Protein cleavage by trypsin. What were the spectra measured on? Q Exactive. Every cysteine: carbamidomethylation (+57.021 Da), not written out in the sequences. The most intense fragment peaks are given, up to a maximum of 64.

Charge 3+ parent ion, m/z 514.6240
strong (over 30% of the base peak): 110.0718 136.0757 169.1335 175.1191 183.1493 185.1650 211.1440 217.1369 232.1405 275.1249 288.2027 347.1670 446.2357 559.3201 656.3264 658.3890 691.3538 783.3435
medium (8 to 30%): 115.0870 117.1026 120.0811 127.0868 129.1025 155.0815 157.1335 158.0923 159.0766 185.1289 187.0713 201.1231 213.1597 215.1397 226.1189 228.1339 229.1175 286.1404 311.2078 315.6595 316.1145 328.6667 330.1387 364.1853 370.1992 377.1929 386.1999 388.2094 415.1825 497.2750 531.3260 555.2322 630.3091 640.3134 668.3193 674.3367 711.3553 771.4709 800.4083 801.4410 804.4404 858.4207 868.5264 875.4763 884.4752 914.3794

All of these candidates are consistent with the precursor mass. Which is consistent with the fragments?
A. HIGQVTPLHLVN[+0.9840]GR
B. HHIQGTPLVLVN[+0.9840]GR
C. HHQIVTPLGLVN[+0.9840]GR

The answer is B, HHIQGTPLVLVN[+0.9840]GR.

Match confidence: confident
Explained peaks:
175.1191 y1
232.1405 y2
347.1670 y3
446.2357 y4
559.3201 y5
658.3890 y6
771.4709 y7
868.5264 y8
275.1249 b2
388.2094 b3
674.3367 b6
386.1999 b7 2+
884.4752 b8
158.0923 y1-NH3
330.1387 y3-NH3
370.1992 b3-H2O
656.3264 b6-H2O
328.6667 b6-H2O 2+
377.1929 b7-H2O 2+
159.0766 GT internal
183.1493 PL-CO internal
185.1650 LV-CO internal
211.1440 PL internal
213.1597 LV internal
110.0718 imm(H)